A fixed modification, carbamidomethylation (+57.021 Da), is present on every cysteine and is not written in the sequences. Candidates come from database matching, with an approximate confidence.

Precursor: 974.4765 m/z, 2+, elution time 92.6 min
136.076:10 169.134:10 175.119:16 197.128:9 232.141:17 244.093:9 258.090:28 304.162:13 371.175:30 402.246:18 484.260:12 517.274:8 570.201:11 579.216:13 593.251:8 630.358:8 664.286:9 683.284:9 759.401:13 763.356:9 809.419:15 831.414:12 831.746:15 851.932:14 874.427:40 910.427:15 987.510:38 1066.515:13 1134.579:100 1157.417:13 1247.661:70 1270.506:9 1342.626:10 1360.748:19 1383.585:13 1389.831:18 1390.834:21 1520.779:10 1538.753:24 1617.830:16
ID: ENSPCIIFIDEIDAVGR, 0.99
Mods: only the fixed ones; Neutral mass: 1946.938 Da
Annotated peaks:
136.076 10 unknown
169.134 10 unknown
175.119 16 y1
197.128 9 unknown
232.141 17 y2
244.093 9 b2
258.090 28 int. PC
304.162 13 unknown
371.175 30 int. PCI
402.246 18 y4
484.260 12 int. PCII
517.274 8 y5
570.201 11 b5-H2O
579.216 13 unknown
593.251 8 unknown
630.358 8 y6
664.286 9 unknown
683.284 9 b6-H2O
759.401 13 y7
763.356 9 unknown
809.419 15 y14^2
831.414 12 unknown
831.746 15 unknown
851.932 14 unknown
874.427 40 y8
910.427 15 unknown
987.510 38 y9
1066.515 13 unknown
1134.579 100 y10
1157.417 13 unknown
1247.661 70 y11
1270.506 9 unknown
1342.626 10 unknown
1360.748 19 y12
1383.585 13 unknown
1389.831 18 unknown
1390.834 21 unknown
1520.779 10 y13
1538.753 24 unknown
1617.830 16 y14
Probable co-eluting peptide: YRDM(ox)M(ox)SPEDIIPVFEGVFVASSDER/3 at m/z 974.45, with 304.162 (y2) | 593.251 (y5) | 664.286 (y6) | 763.356 (y7) | 910.427 (y8) | 1066.515 (y10) | 1157.417 (b9) | 1270.506 (b10) | 1342.626 (y12) | 1383.585 (b11) | 1538.753 (y14)

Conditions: Taxon: Ectocarpus siliculosus. Recorded for this sample: strain: Ec32; material: histones from isolated nuclei; extract: acid-extracted histones, SDS-PAGE gel band, protease digest. Proteins were cut into peptides with trypsin. Mass spectrometer Q Exactive HF-X, fragmentation HCD.